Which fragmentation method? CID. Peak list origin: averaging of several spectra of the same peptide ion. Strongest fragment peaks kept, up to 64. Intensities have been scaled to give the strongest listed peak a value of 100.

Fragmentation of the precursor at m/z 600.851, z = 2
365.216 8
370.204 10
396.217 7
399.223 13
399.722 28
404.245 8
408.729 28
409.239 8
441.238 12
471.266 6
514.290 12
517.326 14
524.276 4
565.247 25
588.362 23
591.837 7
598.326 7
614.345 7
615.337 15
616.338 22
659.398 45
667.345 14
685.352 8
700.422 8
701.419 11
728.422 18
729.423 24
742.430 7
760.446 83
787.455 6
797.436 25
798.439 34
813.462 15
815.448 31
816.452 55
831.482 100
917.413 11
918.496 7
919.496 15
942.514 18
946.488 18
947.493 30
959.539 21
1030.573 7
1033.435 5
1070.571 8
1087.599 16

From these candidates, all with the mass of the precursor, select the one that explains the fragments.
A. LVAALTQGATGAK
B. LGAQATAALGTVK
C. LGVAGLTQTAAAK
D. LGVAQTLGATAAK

Option B. Matched b and y ions per candidate: 1 for A, 12 for B, 2 for C and 2 for D.

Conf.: very high
Explained peaks:
370.204 → b4
404.245 → y4
441.238 → b5
471.266 → y10-H2O++
517.326 → y5
524.276 → b6-H2O
588.362 → y6
591.837 → p-H2O++
659.398 → y7
742.430 → y8-H2O
760.446 → y8
797.436 → b9
813.462 → y9-H2O
831.482 → y9
942.514 → y10-NH3
959.539 → y10
1030.573 → y11
1070.571 → y12-NH3
1087.599 → y12